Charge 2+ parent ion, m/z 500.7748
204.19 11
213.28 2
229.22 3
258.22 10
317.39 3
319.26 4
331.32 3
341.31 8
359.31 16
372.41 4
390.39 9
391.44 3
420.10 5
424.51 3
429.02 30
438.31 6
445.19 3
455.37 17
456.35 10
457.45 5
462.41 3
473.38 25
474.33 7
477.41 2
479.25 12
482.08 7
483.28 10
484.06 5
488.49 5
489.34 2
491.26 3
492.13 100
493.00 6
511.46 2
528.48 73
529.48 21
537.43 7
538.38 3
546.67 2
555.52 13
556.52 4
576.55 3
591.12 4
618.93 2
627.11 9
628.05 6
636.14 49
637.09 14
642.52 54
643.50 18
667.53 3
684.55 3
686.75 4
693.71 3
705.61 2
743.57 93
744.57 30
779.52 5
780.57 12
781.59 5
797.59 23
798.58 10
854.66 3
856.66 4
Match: SGLTNPNIGK, secure
Elemental formula: C42H73N13O15
Monoisotopic mass: 999.5349 Da
Precursor mass error: +0.1 ppm
Share of listed intensity explained: 71%
Cleavages seen: 7 of 9
Fragment annotation: 204.19 = y2 | 258.22 = b3 | 317.39 = y3 | 331.32 = a4 | 341.31 = b4-H2O | 359.31 = b4 | 429.02 = y8++ | 455.37 = b5-H2O | 473.38 = b5 | 474.33 = b5 isotope | 492.13 = precursor-H2O++ | 511.46 = y5-NH3 | 528.48 = y5 | 529.48 = y5 isotope | 642.52 = y6 | 643.50 = y6 isotope | 667.53 = b7-NH3 | 684.55 = b7 | 743.57 = y7 | 744.57 = y7 isotope | 779.52 = b8-H2O | 780.57 = b8-NH3 | 781.59 = b8-NH3 isotope | 797.59 = b8 | 798.58 = b8 isotope | 854.66 = b9 | 856.66 = y8

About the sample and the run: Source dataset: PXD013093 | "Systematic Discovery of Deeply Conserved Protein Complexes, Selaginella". Biological source: Selaginella moellendorffii. Sample conditions: run type: fraction series; material: green tissue; extract: native protein extract, size exclusion chromatography; fraction: SEC fraction 12. The proteins underwent trypsin digestion. For these measurements the instrument was Orbitrap Fusion Lumos. MS2 resolution: low (0.5 m/z tolerance).